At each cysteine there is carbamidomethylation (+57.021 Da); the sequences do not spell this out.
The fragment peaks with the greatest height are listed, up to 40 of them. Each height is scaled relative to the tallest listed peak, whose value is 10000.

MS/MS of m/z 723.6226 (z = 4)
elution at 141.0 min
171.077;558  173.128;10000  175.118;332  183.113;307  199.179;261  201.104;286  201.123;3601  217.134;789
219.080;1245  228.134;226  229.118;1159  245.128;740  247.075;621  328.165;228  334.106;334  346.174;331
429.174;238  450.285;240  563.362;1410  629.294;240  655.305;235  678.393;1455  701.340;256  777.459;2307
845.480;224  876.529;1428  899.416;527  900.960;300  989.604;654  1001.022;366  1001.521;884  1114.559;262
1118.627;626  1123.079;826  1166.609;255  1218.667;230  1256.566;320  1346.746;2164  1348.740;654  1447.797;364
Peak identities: 450.285 y_3, 563.362 y_4, 678.393 y_5, 777.459 y_6, 876.529 y_7, 989.604 y_8, 1346.746 y_11, 1447.797 y_12, 900.960 y_15(2+), 1001.022 y_17(2+), 1123.079 y_19(2+), 1166.609 y_20(2+), 201.123 b_2, 217.134 y_3-NH3(2+), 1114.559 y_19-NH3(2+), 183.113 b_2-H2O, 629.294 b_6-H2O, 173.128 a_2, 219.080 int MS, 229.118 int LD, 245.128 int PF, 247.075 int DM, 328.165 int PFT-H2O, 334.106 int DMS, 346.174 int PFT
Interpretation: SILDMSPFTVTDHTPMEIVVDIFRK
ID confidence: 0.99
Formula: C130H207N31O39S2 | Calculated mass: 2890.4609 Da | Precursor error: +0.1 ppm | Matched intensity: 84% | Measured neutral mass: 2890.461 Da | Residues the ladder does not order: S1-I2, L3-M5, P7-F8, T9-V10, T11-H13, P15-E17, F23-K25

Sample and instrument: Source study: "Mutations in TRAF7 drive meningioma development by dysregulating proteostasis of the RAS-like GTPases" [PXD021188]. Source organism: Homo sapiens. Experimental condition: material: primary meningeal cells; extract: tryptic digest, total proteome. The protein sample was treated with trypsin for digestion. Tandem mass spectra were obtained on Q Exactive HF.